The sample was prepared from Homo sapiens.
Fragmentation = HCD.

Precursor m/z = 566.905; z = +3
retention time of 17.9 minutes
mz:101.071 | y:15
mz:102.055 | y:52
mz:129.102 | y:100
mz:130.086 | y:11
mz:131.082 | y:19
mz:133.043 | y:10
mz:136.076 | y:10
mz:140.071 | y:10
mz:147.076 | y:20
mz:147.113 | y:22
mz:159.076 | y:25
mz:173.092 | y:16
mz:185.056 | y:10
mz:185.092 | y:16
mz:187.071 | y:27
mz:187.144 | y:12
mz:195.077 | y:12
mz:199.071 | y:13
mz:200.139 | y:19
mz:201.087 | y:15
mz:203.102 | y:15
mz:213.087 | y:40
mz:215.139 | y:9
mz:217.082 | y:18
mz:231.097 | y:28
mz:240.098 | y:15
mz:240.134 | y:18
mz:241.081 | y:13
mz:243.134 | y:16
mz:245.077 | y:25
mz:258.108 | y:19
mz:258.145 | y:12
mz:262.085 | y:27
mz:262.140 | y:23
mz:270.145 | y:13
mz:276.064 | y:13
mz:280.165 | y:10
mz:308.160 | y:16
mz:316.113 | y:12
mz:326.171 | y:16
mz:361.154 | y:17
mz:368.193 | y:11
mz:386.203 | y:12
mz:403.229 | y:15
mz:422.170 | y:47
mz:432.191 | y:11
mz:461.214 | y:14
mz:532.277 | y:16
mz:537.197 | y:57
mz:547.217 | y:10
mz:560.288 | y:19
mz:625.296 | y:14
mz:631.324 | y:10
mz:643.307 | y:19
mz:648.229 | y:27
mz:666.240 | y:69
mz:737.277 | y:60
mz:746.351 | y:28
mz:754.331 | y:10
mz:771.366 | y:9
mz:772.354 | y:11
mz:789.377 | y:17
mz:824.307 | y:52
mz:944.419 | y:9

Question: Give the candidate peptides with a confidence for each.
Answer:
  AKTC[Carbamidomethyl]VADESAEN[Deamidated]C[Carbamidomethyl]DK - 99%

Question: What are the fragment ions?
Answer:
ion	m/z
y1-H2O	129.102
y5	666.240
y6	737.277
y4	537.197
imm. E	102.055
y7	824.307
y3	422.170
b7	746.351
y5-H2O	648.229
y2	262.140
y1	147.113
b5	560.288
b2	200.139
int TC[Carbamidomethyl]V	361.154
b4	461.214
int ADE	316.113
int TC[Carbamidomethyl]VA	432.191
y1-NH3	130.086
imm. C(cam)	133.043
b6	631.324
b9-H2O	944.419

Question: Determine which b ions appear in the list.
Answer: b2, b4, b5, b6 and b7.

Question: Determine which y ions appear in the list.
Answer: y1, y2, y3, y4, y5, y6 and y7.

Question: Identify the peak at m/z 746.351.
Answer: The signal at m/z 746.351 corresponds to b7, namely the first 7 residues (AKTCVAD), charge 1+.